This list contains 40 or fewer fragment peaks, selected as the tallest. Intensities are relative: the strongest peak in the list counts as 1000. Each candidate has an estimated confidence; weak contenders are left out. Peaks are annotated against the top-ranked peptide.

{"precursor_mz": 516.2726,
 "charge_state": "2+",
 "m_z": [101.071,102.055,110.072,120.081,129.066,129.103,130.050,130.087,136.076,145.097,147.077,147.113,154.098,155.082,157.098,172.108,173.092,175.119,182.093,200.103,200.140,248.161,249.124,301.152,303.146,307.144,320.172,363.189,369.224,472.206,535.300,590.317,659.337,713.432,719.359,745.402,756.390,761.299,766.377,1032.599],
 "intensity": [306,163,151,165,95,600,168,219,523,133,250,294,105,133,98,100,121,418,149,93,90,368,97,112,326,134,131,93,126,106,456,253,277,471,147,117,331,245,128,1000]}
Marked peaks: 147.113 is y1 +K | 248.161 is y2 +T | 363.189 is y3 +D | 590.317 is y6 +GGL | 719.359 is y7 +E | 200.103 is b2 +QA | 129.103 is y1-H2O | 130.087 is y1-NH3 | 182.093 is b2-H2O | 766.377 is b8-H2O | 101.071 is a1 | 172.108 is a2 | 102.055 is immonium E
Best match: QALEGGLDTK
Match confidence: high, 99%
Calculated mass: 1030.5295 Da | Explained intensity: 31% | Cleavages seen: 6 of 9 | Protein: Ski oncogene (SKI, P12755) | Protein positions: 547-556 | Species: Homo sapiens

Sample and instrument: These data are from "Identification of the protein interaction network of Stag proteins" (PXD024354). In terms of species, the sample is from Homo sapiens. Chromatin fractionation, SA1 or IgG immunoprecipitation, short SDS-PAGE run, in-gel TCEP reduction, chloroacetamide alkylation, trypsin digestion; nanoLC C18 60 min gradient on Q Exactive Plus, DDA top10 HCD, MaxQuant LFQ and MSstats. The sample: strain: HCT116 RAD21-mAID-mClover OsTIR1; material: chromatin-bound protein immunoprecipitate. Digestion enzyme: trypsin. Where isotope peaks gave a fragment's charge, it was converted to its singly charged m/z.